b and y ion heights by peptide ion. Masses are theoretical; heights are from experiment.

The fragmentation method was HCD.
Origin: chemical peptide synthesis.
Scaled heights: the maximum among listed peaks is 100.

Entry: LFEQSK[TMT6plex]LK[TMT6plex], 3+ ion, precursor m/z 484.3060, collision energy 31
Mz 261.160 Int 14 b2
Mz 376.276 Int 14 y1
Mz 390.202 Int 2 b3
Mz 423.812 Int 12 y3++
Mz 467.328 Int 40 y4++
Mz 489.360 Int 15 y2
Mz 531.358 Int 44 y5++
Mz 595.879 Int 100 y6++
Mz 669.413 Int 31 y7++

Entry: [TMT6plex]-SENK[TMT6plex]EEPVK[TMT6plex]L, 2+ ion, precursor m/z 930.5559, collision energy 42
Mz 317.202 Int 23 b1
Mz 446.245 Int 33 b2
Mz 489.360 Int 63 y2
Mz 523.798 Int 14 b5++
Mz 560.288 Int 17 b3
Mz 588.319 Int 15 b6++
Mz 588.428 Int 11 y3
Mz 685.481 Int 100 y4
Mz 814.524 Int 26 y5
Mz 865.009 Int 15 b9++
Mz 917.546 Int 35 b4
Mz 943.566 Int 13 y6
Mz 1046.588 Int 57 b5
Mz 1175.631 Int 60 b6
Mz 1272.684 Int 10 b7
Mz 1371.752 Int 12 b8

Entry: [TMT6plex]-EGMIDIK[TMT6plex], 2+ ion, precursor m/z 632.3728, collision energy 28
Mz 359.213 Int 22 b1
Mz 376.276 Int 45 y1
Mz 416.234 Int 8 b2
Mz 489.360 Int 100 y2
Mz 547.275 Int 13 b3
Mz 604.387 Int 17 y3
Mz 660.359 Int 15 b4
Mz 717.471 Int 13 y4
Mz 775.386 Int 86 b5
Mz 848.511 Int 4 y5
Mz 888.470 Int 20 b6
Mz 905.533 Int 19 y6

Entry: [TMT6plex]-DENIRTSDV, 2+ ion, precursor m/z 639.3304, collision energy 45
Mz 118.086 Int 7 y1
Mz 233.113 Int 13 y2
Mz 345.197 Int 43 b1
Mz 429.238 Int 13 b5++
Mz 474.240 Int 36 b2
Mz 479.761 Int 3 b6++
Mz 523.277 Int 3 b7++
Mz 577.294 Int 4 y5
Mz 580.791 Int 20 b8++
Mz 588.283 Int 100 b3
Mz 690.378 Int 4 y6
Mz 701.367 Int 23 b4
Mz 804.421 Int 5 y7
Mz 933.464 Int 13 y8

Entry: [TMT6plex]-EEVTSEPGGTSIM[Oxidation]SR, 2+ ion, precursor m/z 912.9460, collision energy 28
Mz 175.119 Int 12 y1
Mz 359.213 Int 38 b1
Mz 488.255 Int 62 b2
Mz 587.324 Int 50 b3
Mz 688.371 Int 25 b4
Mz 775.404 Int 12 b5
Mz 921.446 Int 100 y9
Mz 1238.568 Int 12 y12

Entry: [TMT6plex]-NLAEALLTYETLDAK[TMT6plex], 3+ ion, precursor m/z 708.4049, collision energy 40
Mz 344.213 Int 8 b1
Mz 376.276 Int 42 y1
Mz 447.313 Int 60 y2
Mz 457.297 Int 17 b2
Mz 528.334 Int 20 b3
Mz 562.340 Int 52 y3
Mz 657.377 Int 57 b4
Mz 675.424 Int 16 y4
Mz 728.414 Int 100 b5
Mz 776.472 Int 18 y5
Mz 841.498 Int 66 b6
Mz 905.514 Int 8 y6
Mz 954.582 Int 14 b7
Mz 1055.630 Int 4 b8
Mz 1068.578 Int 3 y7
Mz 1169.625 Int 2 y8

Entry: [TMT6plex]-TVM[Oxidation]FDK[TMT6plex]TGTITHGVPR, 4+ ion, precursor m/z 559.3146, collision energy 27
Mz 175.119 Int 9 y1
Mz 272.172 Int 12 y2
Mz 283.164 Int 79 y5++
Mz 333.688 Int 47 y6++
Mz 371.240 Int 6 y3
Mz 390.230 Int 9 y7++
Mz 428.262 Int 100 y4
Mz 430.286 Int 12 b2
Mz 440.754 Int 6 y8++
Mz 465.947 Int 24 y11+++
Mz 469.264 Int 3 y9++
Mz 553.312 Int 12 y13+++
Mz 565.320 Int 68 y5
Mz 577.322 Int 12 b3
Mz 598.841 Int 21 b6++
Mz 602.324 Int 9 y14+++
Mz 602.999 Int 24 b12+++
Mz 622.006 Int 12 b13+++
Mz 649.365 Int 21 b7++
Mz 655.029 Int 12 b14+++
Mz 666.368 Int 53 y6
Mz 677.876 Int 15 b8++
Mz 687.380 Int 12 b15+++
Mz 728.400 Int 62 b9++
Mz 755.931 Int 3 y12++
Mz 779.452 Int 9 y7
Mz 784.942 Int 41 b10++
Mz 835.465 Int 68 b11++
Mz 839.417 Int 12 b5
Mz 937.521 Int 6 y9